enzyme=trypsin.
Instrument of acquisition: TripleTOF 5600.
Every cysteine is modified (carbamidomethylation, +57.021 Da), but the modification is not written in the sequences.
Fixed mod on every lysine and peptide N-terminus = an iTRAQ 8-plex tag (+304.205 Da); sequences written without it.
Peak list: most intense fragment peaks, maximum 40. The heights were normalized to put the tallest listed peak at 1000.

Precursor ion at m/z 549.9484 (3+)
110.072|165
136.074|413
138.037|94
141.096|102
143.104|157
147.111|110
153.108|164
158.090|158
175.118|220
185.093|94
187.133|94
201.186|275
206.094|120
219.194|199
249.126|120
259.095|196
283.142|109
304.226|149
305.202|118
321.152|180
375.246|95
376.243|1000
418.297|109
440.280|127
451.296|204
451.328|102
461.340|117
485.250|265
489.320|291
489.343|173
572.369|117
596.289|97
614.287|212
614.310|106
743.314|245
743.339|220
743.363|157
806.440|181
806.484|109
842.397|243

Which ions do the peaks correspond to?
136.074 [Imm-Y], 158.090 [y1-NH3], 175.118 [y1], 259.095 [internal EE], 321.152 [y2-NH3], 376.243 [b1], 461.340 [a2], 485.250 [y3], 489.343 [b2], 572.369 [b3-H2O], 596.289 [y4-H2O], 614.287 [y4], 743.339 [y5], 806.440 [b5], 842.397 [y6]

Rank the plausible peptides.
ALTTDVEEFYR (confidence 0.99)

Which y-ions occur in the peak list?
y1, y3, y4, y5 and y6.

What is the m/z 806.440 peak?
m/z 806.440 is b5: the first 5 residues (ALTTD), charge 1+.

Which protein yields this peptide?
PHD finger protein ALFIN-LIKE (Ahy_B03g065481, A0A445A1X3), residues 29 to 39.

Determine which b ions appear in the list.
b1, b2 and b5.